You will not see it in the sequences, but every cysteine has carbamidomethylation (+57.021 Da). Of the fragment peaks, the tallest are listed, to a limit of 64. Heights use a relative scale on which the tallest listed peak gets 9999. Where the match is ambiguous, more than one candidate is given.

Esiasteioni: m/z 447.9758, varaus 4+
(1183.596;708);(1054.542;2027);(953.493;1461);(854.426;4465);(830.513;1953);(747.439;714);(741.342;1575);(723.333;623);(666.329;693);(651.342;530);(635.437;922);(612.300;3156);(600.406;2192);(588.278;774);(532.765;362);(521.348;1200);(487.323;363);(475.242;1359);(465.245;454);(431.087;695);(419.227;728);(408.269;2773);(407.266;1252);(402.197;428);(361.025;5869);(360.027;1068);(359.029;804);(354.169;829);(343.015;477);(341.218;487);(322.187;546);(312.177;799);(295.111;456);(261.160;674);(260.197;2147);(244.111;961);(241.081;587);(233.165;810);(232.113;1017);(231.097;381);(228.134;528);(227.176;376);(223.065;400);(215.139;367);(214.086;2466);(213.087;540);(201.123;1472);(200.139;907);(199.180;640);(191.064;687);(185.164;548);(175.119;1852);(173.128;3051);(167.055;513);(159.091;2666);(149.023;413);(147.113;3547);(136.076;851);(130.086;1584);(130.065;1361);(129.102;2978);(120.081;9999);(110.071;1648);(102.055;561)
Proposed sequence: KTGDWFTVLEHYHR
Estimated confidence: high, 99%
Formula: C83H117N23O22
Precursor mass error: -0.1 ppm
Explained intensity: 39%
Bonds covered: 10 of 13
Protein: Myosin-binding protein H (mybphb, A6H8Q3)
Precursor neutral mass: 1787.874 Da
Order not shown by the fragments: K1-D4
Peak assignments:
ion	m/z
y1	175.119
y2	312.177
y3	475.242
y4	612.300
y5	741.342
y6	854.426
y7	953.493
y8	1054.542
b4	402.197
b5	588.278
y5-18	723.333
y9-18	1183.596
imm. E	102.055
imm. H	110.071
imm. F	120.081
imm. Y	136.076
imm. W	159.091

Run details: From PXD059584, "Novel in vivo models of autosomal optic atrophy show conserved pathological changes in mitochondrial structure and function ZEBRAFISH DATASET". Sample source (organism): Danio rerio. Experimental condition: material: larval heads. The proteins were cleaved with trypsin. Measurements were performed with Q Exactive as the instrument. Where isotope peaks gave a fragment's charge, it was converted to its singly charged m/z.